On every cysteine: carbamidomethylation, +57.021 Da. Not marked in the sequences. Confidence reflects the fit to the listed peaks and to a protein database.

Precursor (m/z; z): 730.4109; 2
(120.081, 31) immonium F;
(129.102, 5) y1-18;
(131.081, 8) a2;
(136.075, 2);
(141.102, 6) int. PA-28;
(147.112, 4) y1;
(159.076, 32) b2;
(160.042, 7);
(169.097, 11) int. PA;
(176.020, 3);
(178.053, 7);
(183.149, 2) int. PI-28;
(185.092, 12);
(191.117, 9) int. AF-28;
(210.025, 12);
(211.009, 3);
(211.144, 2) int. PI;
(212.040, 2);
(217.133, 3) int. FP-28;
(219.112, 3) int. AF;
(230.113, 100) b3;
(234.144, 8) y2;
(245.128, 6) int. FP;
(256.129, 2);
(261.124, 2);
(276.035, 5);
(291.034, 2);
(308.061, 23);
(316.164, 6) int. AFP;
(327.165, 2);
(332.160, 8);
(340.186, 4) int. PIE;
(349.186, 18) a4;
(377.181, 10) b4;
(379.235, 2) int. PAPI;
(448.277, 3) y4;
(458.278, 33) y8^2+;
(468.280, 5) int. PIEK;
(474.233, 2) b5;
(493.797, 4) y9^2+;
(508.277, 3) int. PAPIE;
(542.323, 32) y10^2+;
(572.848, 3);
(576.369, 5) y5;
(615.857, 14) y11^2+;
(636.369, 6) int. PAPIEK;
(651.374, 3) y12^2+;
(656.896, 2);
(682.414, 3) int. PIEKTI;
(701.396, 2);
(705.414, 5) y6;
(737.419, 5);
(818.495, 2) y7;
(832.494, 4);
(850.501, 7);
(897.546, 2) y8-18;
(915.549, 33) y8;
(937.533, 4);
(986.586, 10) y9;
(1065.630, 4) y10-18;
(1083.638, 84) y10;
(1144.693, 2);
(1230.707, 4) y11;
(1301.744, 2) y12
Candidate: SAAFPAPIEKTISK
Confidence: 99%
PTMs: none | Monoisotopic mass: 1458.8082 Da | Bond coverage: 11 of 13

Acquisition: Species listed for the study: Homo sapiens and Mus musculus. The peptides come from proteins digested with trypsin. Mass spectrometer: Q Exactive.